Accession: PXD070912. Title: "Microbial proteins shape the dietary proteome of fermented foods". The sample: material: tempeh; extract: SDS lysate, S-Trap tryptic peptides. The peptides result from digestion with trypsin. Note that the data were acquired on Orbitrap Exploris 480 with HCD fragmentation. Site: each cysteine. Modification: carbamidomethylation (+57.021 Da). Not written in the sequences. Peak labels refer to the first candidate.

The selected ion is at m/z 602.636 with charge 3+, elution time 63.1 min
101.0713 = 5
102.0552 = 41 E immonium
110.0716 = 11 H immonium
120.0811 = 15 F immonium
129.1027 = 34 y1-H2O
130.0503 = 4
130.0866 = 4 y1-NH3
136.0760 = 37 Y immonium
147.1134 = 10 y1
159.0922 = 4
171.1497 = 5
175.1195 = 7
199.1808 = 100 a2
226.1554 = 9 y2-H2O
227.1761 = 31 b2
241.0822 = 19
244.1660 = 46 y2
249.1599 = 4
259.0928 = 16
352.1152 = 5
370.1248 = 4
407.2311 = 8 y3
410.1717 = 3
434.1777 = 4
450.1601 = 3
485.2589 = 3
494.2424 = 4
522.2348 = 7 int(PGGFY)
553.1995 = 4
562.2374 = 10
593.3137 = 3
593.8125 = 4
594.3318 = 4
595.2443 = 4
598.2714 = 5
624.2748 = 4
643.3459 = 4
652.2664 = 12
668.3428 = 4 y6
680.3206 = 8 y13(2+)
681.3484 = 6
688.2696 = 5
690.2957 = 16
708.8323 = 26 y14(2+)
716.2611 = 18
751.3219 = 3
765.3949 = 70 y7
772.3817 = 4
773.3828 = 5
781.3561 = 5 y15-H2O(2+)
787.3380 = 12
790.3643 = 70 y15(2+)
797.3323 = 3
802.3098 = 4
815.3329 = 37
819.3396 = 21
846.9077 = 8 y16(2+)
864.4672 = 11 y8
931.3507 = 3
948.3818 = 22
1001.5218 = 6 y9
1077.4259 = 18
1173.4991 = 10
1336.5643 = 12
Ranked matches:
1. IIYGGGDEHVPGGFYPK | 99%
PTMs: none
Chemical formula: C85H120N20O24
Explained intensity: 62%
Bonds covered: 11 of 16
Observed mass: 1804.886 Da
Order not shown by the fragments: G5-E8, G12-F14